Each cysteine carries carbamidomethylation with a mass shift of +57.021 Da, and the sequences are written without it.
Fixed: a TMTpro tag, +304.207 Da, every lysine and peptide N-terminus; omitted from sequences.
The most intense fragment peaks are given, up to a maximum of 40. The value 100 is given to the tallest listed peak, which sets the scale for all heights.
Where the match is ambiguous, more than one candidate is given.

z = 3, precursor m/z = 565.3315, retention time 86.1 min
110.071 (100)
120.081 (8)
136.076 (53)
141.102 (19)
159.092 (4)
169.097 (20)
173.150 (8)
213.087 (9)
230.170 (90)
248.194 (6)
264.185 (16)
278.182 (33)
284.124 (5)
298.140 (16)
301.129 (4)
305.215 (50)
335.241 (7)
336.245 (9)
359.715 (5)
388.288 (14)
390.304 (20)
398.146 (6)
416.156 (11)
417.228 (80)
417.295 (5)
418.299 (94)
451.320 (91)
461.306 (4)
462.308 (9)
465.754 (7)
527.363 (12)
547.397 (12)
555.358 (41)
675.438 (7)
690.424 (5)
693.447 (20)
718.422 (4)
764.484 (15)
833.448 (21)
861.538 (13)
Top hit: LHYDPAELK (confidence 99%)
Modified residues: only the fixed ones
Calculated mass: 1692.9696 Da
Precursor mass error: +1.8 ppm
Bonds covered: 7 of 8
Source protein: Phosphorylase b kinase regulatory subunit alpha, liver isoform (PHKA2, P46019)
Residues: 311-319
Species: Homo sapiens
Neutral mass: 1692.973 Da
Labelled peaks: 110.071 -> imm H, 136.076 -> imm Y, 141.102 -> internal PA-CO, 169.097 -> internal PA, 213.087 -> internal DP, 278.182 -> b2^2, 284.124 -> internal DPA, 298.140 -> internal PAE, 301.129 -> internal HY, 305.215 -> tag ion, 359.715 -> b3^2, 390.304 -> a1, 416.156 -> internal HYD, 417.228 -> b4^2, 418.299 -> b1, 451.320 -> y1, 465.754 -> b5^2, 527.363 -> a2, 555.358 -> b2, 675.438 -> y3-H2O, 690.424 -> a3, 693.447 -> y3, 718.422 -> b3, 764.484 -> y4, 833.448 -> b4, 861.538 -> y5

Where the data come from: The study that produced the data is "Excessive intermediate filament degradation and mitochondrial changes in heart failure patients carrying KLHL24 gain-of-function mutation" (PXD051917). Derived from Homo sapiens. Digestion: trypsin. Acquisition: HCD on Orbitrap Exploris 480.